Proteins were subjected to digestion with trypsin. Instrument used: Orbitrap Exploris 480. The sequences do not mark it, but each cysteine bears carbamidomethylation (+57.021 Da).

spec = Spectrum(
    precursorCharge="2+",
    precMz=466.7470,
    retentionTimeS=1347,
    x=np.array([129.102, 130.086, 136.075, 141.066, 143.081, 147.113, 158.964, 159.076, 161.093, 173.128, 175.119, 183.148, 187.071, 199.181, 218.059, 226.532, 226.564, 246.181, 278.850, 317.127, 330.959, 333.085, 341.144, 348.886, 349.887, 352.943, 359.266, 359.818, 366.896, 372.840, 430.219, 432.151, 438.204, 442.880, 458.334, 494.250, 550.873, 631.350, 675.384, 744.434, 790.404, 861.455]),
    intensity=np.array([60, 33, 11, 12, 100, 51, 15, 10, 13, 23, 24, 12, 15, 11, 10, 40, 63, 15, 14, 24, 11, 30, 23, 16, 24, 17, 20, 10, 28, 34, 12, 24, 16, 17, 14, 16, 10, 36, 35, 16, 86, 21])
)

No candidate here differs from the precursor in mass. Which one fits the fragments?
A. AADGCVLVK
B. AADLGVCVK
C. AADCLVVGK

Option: A; peptide: AADGCVLVK. The matched b and y ions number 8 for A, 6 for B and 5 for C.

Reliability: almost certain, 99%
What each peak is: y1 at 147.113; y2 at 246.181; y3 at 359.266; y4 at 458.334; y6 at 675.384; y7 at 790.404; y8 at 861.455; b2 at 143.081; y1-H2O at 129.102; y1-NH3 at 130.086; internal GCV at 317.127; internal DGC at 333.085; internal DGCV at 432.151